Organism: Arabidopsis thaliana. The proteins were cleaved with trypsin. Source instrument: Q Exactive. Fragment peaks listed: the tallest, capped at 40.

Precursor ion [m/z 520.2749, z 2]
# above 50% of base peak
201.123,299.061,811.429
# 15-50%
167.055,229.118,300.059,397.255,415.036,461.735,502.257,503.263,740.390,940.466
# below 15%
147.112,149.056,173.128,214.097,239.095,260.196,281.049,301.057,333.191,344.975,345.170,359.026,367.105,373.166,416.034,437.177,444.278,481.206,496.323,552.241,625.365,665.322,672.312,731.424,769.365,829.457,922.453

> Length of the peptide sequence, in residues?
The peptide has 9 residues.

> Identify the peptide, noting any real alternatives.
VEADEVHLK
Confidence: near certain, 99%
Next best: nothing close

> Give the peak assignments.
147.112 (y1), 260.196 (y2), 397.255 (y3), 496.323 (y4), 625.365 (y5), 740.390 (y6), 811.429 (y7), 940.466 (y8), 229.118 (b2), 922.453 (y8-H2O), 461.735 (y8-H2O 2+), 201.123 (a2), 481.206 (int. DEVH)

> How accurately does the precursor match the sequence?
Since the calculated m/z is 520.2746, the error works out to +0.6 ppm.